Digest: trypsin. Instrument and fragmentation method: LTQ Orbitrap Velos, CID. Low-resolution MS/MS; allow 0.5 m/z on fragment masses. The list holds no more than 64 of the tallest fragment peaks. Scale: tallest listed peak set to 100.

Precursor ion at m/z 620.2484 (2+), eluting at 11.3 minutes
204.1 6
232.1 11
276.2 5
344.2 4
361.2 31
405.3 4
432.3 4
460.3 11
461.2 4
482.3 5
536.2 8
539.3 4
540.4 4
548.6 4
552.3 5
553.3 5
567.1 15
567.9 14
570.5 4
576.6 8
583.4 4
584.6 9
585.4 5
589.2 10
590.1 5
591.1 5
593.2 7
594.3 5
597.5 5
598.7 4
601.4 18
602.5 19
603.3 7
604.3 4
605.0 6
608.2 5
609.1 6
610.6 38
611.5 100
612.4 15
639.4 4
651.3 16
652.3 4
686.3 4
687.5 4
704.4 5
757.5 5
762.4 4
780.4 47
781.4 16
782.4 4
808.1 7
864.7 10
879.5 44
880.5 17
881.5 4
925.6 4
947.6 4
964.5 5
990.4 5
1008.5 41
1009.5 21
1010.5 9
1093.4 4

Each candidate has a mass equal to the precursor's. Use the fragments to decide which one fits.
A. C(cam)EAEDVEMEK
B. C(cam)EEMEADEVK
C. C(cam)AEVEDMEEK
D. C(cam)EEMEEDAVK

C, i.e. C(cam)AEVEDMEEK. In terms of matched b and y ions, the counts are 9 for A, 2 for B, 15 for C and 4 for D.

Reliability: almost certain
Explained peaks: 204.1 = a2; 232.1 = b2; 276.2 = y2; 361.2 = b3; 405.3 = y3; 432.3 = a4; 460.3 = b4; 461.2 = b4 iso1; 536.2 = y4; 589.2 = b5; 611.5 = prec-H2O++; 651.3 = y5; 652.3 = y5 iso1; 686.3 = b6-H2O; 704.4 = b6; 762.4 = y6-H2O; 780.4 = y6; 781.4 = y6 iso1; 879.5 = y7; 880.5 = y7 iso1; 964.5 = b8; 990.4 = y8-H2O; 1008.5 = y8; 1009.5 = y8 iso1; 1093.4 = b9